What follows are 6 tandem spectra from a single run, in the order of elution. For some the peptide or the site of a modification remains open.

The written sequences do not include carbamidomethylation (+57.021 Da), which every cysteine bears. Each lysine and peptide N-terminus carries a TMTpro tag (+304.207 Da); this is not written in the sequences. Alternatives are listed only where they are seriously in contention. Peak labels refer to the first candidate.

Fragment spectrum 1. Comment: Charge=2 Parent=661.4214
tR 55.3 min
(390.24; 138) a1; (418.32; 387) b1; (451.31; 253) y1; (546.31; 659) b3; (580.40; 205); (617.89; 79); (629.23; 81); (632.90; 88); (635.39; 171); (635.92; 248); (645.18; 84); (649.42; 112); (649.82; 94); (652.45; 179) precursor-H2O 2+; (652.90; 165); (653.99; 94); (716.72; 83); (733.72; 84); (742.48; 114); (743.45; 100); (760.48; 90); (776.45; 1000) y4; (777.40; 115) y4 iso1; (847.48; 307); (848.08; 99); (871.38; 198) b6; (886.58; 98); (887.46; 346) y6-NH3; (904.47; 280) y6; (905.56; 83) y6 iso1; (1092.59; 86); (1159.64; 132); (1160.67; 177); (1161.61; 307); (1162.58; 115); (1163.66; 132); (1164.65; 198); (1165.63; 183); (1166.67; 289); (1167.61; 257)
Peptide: IAGLDPK
Probability correct: 30%
Alternatives: n/a

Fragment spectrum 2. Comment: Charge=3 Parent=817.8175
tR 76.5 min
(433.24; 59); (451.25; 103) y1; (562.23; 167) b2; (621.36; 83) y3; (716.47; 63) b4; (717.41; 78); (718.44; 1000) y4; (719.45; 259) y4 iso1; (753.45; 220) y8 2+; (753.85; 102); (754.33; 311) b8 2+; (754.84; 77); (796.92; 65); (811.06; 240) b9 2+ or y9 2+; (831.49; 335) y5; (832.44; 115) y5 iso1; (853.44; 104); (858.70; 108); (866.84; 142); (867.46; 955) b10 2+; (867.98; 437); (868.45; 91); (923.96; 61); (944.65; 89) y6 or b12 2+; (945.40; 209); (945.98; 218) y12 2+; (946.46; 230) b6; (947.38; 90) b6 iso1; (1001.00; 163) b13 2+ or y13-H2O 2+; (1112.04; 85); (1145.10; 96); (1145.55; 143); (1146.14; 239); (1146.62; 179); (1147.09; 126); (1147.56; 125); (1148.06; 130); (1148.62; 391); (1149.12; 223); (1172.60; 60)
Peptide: QEPGDN(deam)KEILPGLK
Probability correct: 95%
Alternatives: n/a
Formula: C91[13C]21H186N20[15N]6O33
Calculated mass: 2450.4202 Da

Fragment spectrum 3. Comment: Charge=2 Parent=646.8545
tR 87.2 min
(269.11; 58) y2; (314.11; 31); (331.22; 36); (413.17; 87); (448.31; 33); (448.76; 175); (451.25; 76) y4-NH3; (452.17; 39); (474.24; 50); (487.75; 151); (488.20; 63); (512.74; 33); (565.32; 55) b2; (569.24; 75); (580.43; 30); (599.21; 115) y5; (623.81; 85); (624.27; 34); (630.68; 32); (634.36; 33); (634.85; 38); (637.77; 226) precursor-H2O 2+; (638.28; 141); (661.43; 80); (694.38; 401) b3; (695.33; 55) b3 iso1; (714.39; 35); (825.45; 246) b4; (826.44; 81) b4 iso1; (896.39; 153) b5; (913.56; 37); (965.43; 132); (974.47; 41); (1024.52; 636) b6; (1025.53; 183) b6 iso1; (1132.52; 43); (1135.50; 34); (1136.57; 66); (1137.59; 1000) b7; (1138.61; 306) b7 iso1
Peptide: FLEMAQLH
Probability correct: 99%
Alternatives: n/a
Formula: C53[13C]7H94N12[15N]2O15S
Calculated mass: 1291.6919 Da

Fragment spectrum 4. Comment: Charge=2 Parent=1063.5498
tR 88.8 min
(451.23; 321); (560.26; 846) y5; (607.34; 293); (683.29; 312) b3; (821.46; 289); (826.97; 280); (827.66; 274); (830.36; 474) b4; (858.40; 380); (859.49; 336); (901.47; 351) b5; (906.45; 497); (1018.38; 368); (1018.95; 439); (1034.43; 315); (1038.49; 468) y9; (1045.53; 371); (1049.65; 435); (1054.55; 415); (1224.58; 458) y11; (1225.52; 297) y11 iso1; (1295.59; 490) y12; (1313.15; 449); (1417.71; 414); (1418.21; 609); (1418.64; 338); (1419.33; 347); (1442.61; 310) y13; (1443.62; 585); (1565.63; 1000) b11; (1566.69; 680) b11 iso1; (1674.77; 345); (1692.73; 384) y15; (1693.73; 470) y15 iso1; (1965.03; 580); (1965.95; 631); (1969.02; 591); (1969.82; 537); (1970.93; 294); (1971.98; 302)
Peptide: QSYFASVSYLDTQVGR with an M+1 precursor
Probability correct: 90%
Alternatives: n/a
Formula: C89[13C]7H146N22[15N]2O30
Calculated mass: 2124.0812 Da

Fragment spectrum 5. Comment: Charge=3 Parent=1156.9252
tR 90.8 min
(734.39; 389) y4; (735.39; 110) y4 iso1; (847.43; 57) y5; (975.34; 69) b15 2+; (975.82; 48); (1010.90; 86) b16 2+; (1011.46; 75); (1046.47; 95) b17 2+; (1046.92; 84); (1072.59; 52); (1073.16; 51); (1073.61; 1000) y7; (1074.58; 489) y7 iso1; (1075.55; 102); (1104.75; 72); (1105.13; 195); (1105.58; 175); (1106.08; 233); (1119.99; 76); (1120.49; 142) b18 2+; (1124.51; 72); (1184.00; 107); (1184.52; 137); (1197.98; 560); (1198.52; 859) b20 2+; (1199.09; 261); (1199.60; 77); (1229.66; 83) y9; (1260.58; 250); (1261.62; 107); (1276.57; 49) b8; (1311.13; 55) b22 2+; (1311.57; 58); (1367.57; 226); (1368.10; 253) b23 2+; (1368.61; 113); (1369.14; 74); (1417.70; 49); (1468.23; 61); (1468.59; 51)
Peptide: TPHCFLTDQGAAQFAAAM(ox)GVPEIPGEK with an M+1 precursor
Probability correct: 80%
Alternatives: TPHCFLTDQGAAQ(deam)FAAAM(ox)GVPEIPGEK (5%); TPHCFLTDQ(deam)GAAQFAAAM(ox)GVPEIPGEK (5%)
Either deamidation, or the instrument picked a heavier isotope.

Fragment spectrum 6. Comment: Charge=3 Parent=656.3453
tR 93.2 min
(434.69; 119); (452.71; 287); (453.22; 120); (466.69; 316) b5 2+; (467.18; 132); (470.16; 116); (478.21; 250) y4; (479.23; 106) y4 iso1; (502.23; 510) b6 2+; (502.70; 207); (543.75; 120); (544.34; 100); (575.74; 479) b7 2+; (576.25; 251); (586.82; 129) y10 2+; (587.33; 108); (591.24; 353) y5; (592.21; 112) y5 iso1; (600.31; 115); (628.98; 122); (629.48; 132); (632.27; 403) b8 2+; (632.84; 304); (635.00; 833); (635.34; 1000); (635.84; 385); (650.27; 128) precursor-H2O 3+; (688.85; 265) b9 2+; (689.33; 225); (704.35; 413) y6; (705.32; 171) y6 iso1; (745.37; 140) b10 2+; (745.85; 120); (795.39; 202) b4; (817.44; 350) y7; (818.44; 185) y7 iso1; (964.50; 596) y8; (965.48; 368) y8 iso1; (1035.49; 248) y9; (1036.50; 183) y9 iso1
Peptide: Q(deam)VM(ox)DHAFLLLSSER
Probability correct: 95%
Alternatives: n/a
Formula: C80[13C]7H140N20[15N]2O27S
Calculated mass: 1966.0155 Da

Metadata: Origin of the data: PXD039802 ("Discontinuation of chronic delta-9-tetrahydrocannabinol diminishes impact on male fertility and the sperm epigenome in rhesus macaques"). Taxonomy: Macaca mulatta. The sample: run type: fraction series; material: seminal fluid; mixed conditions: pre-THC, moderate THC, heavy THC and post-discontinuation samples plus pooled reference. The peptides come from proteins digested with trypsin. Instrument used: Orbitrap Fusion. The fragment scans are low resolution (about ±0.5 m/z).